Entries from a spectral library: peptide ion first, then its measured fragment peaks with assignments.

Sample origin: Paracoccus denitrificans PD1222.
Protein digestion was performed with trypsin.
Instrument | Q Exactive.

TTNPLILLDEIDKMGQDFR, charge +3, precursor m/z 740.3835
159.092	15	?
175.108	41	a2
183.149	41	?
185.092	22	b2-H2O
185.165	15	?
197.129	13	?
199.180	14	?
201.123	13	?
203.103	44	b2
203.657	11	?
211.144	41	?
213.088	12	?
213.160	17	?
227.175	14	?
236.025	13	?
243.134	12	?
258.145	23	?
299.062	22	?
308.163	13	?
322.188	100	y2
324.228	23	internal PLI
325.186	24	internal NPL
381.251	15	?
390.212	17	?
409.246	12	?
508.310	14	?
622.292	16	y5
691.931	13	?
753.339	18	y6
790.389	19	y13++
790.903	17	b14-NH3++
838.951	21	?
860.444	19	?
881.436	22	y7
918.992	14	?
947.480	43	?
952.003	24	y16++
952.503	45	y16++ M+1
973.529	23	?
996.441	14	y8
1046.552	25	?
1072.623	15	?
1159.634	21	?
1466.706	16	y12
Estimated probability: 0.99

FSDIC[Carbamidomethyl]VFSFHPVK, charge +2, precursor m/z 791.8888
110.072	21	imm. H
120.081	100	imm. F
129.102	5	y1-H2O
130.086	7	y1-NH3
133.043	11	imm. C(cam)
136.076	6	?
147.113	20	y1
162.091	8	?
169.134	9	internal PV-CO
173.092	4	?
197.129	9	internal PV
201.087	4	?
201.124	26	internal DI-CO
207.113	24	a2
217.097	11	b2-H2O
229.118	7	internal DI
229.155	3	y2-NH3
232.112	12	internal C[Carbamidomethyl]V-CO
235.105	14	b2
246.181	7	y2
260.107	12	internal C[Carbamidomethyl]V
274.122	9	internal IC[Carbamidomethyl]
288.154	3	?
298.140	6	internal SDI-H2O
316.151	5	internal SDI
332.124	51	b3-H2O
343.234	66	y3
350.135	98	b3
372.167	8	internal SFH
385.173	4	?
389.149	8	internal DIC[Carbamidomethyl]
397.208	3	?
407.175	6	internal C[Carbamidomethyl]VF
417.212	3	?
435.224	28	a4
462.284	15	y4-H2O
463.220	12	b4
476.188	7	?
480.295	18	y4
491.241	10	?
510.166	8	?
519.235	16	internal FSFH
560.784	5	y9++
590.311	6	?
595.260	4	?
609.232	4	?
618.304	10	?
623.253	7	b5
627.362	8	y5
714.393	25	y6
722.316	4	b6
750.338	10	?
778.334	17	?
861.462	54	y7
960.531	33	y8
974.461	3	?
1092.578	4	?
1103.537	5	y9-NH3
1120.561	62	y9
1233.649	8	y10
1240.547	3	b10
1348.671	8	y11
1435.707	4	y12
1436.690	3	?
Estimated probability: 0.99

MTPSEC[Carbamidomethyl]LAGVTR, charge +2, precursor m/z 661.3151
101.072	16	internal AG-CO
104.053	8	imm. M
105.066	23	?
110.072	16	?
112.076	6	?
112.087	6	imm. R-NH3
129.065	5	internal AG
129.103	27	internal GV-CO
130.087	8	?
136.076	27	?
143.118	7	?
155.082	6	?
157.097	29	internal GV
158.092	8	y1-NH3
160.079	68	?
167.083	8	internal PS-H2O
171.112	6	internal TP-CO
171.150	8	?
175.120	49	y1
185.092	31	internal PS
187.144	29	?
199.108	8	internal TP
199.181	5	?
205.101	48	a2
207.113	6	?
215.139	15	?
233.096	27	b2
258.146	6	internal GVT
262.086	5	?
276.167	21	y2
284.160	5	?
288.119	6	?
296.125	9	internal PSE-H2O
314.135	9	internal PSE
322.654	7	?
432.258	34	y4
503.226	7	?
503.293	42	y5
545.273	100	y10++
595.797	7	y11++
616.381	16	y6
644.301	28	?
646.329	20	?
652.315	6	prec-H2O++
701.394	6	?
710.335	32	?
776.409	31	y7
817.444	8	?
884.463	8	?
905.455	37	y8
906.442	9	?
992.487	52	y9
1089.538	60	y10
1110.517	8	?
Estimated probability: 0.99